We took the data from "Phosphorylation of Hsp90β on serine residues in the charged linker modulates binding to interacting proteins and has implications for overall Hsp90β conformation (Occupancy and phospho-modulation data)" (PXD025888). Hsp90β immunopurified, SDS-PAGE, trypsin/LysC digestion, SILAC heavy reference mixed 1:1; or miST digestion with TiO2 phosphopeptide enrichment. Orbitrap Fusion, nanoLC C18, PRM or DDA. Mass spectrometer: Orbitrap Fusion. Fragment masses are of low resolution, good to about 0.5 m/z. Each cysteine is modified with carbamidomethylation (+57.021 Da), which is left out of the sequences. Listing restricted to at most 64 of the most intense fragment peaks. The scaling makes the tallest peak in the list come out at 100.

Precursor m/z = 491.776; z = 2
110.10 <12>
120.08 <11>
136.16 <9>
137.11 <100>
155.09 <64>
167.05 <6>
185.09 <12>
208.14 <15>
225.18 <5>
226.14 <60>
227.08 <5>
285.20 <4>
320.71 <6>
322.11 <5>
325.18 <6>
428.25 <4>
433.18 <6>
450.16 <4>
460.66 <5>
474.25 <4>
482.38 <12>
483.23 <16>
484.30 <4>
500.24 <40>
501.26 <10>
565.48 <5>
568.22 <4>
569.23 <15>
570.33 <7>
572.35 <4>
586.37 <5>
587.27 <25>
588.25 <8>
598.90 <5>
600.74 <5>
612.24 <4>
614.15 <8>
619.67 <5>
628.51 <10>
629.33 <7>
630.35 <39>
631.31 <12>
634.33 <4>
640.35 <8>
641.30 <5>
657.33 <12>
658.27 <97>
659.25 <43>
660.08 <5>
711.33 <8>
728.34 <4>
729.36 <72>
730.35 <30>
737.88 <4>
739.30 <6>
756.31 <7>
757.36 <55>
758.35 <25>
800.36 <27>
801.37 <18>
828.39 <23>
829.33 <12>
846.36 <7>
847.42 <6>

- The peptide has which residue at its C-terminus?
  Lysine, written K.

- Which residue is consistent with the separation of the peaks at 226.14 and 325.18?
  Observed 99.04, residue mass 99.07, matched to valine (V).

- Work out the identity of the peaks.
  155.09 [y1], 226.14 [y2], 325.18 [y3], 500.24 [b4], 587.27 [b5], 658.27 [b6], 757.36 [b7], 828.39 [b8], 137.11 [y1-H2O], 208.14 [y2-H2O], 728.34 [y7-NH3], 569.23 [b5-H2O], 640.35 [b6-H2O], 739.30 [b7-H2O], 800.36 [a8], 120.08 [immonium F], 501.26 [b4 M+1], 588.25 [b5 M+1], 659.25 [b6 M+1], 758.35 [b7 M+1], 829.33 [b8 M+1]

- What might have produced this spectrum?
  R(+10)AFDSAVAK(+8)
Est. probability: 99%

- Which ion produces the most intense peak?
  The identity of the m/z 137.11 peak is y1-H2O: the last residue (K), charge 1+ after loss of water.

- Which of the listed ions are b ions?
  b4, b5, b6, b7 and b8.

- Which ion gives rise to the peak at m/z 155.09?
  m/z 155.09 is identified as y1, representing the last residue (K), charge 1+.